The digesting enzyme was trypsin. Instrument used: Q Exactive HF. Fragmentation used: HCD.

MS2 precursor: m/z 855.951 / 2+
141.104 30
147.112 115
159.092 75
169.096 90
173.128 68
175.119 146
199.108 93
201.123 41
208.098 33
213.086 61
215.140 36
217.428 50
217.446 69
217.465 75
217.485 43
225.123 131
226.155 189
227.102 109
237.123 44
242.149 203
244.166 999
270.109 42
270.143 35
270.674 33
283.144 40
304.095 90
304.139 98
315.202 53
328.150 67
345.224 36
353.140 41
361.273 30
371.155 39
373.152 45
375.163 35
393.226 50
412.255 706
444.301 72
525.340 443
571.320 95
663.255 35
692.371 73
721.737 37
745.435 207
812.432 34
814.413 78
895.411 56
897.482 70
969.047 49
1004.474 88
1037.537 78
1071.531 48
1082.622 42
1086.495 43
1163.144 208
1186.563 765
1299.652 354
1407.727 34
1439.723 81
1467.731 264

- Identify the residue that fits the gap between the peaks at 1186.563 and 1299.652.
  The distance between the peaks is 113.089, which fits the residue mass of leucine or isoleucine (L/I), 113.084.

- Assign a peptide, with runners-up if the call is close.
  AREAWSIWADIPAPK (99%)

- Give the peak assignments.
  y2 244.166
b10 1186.563
y4 412.255
y5 525.340
b11 1299.652
b13 1467.731
y2-H2O 226.155
y1 147.112
int(PA) 169.096
b7 814.413
Imm-W 159.092
y8 897.482
int(SI-CO) 173.128
y3 315.202
b9 1071.531
int(WAD) 373.152
int(SI) 201.123
int(PA-CO) 141.104

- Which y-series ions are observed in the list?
  y1, y2, y3, y4, y5 and y8.

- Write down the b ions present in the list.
  b7, b9, b10, b11 and b13.

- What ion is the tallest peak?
  m/z 244.166 is identified as y2, representing the last 2 residues (PK), charge 1+.